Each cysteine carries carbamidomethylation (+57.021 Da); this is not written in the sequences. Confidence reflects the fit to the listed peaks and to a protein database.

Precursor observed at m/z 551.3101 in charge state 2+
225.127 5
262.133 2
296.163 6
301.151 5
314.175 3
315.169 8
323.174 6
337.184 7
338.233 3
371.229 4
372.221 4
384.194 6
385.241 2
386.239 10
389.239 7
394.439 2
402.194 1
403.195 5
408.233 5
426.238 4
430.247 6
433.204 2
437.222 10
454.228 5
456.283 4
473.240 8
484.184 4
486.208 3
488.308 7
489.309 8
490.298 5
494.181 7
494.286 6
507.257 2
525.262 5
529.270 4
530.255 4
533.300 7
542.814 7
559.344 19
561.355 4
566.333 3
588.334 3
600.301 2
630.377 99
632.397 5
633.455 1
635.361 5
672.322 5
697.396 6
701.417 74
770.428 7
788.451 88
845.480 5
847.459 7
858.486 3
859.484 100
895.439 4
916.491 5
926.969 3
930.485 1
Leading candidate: ELASAAAVELK [0.99]
Calculated monoisotopic mass: 1100.6077 Da | Explained intensity: 66% | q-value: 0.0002 | Neutral mass: 1100.606 Da | Residues whose order the peaks leave open: E1-L2, E9-K11
Annotation: [(859.484, "y(9)"), (630.377, "y(6)"), (788.451, "y(8)"), (701.417, "y(7)"), (559.344, "y(5)"), (389.239, "y(3)"), (488.308, "y(4)"), (430.247, "y(9)²⁺"), (296.163, "b(3)-H2O"), (525.262, "b(6)-H2O"), (301.151, "internal-ASAA"), (454.228, "b(5)-H2O"), (371.229, "y(3)-H2O")]

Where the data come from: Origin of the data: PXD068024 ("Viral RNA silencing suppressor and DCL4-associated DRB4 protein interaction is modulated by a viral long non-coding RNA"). The sample is from Nicotiana benthamiana. Conditions of this sample: material: leaf; treatment: TurboID-EYFP-p14 (bait); extract: streptavidin enrichment of biotinylated proteins; dose: 200 µM biotin; time: 40 h post-infiltration plus 6 h biotin; method: timsTOF Pro 2, DDA. The protease used was trypsin.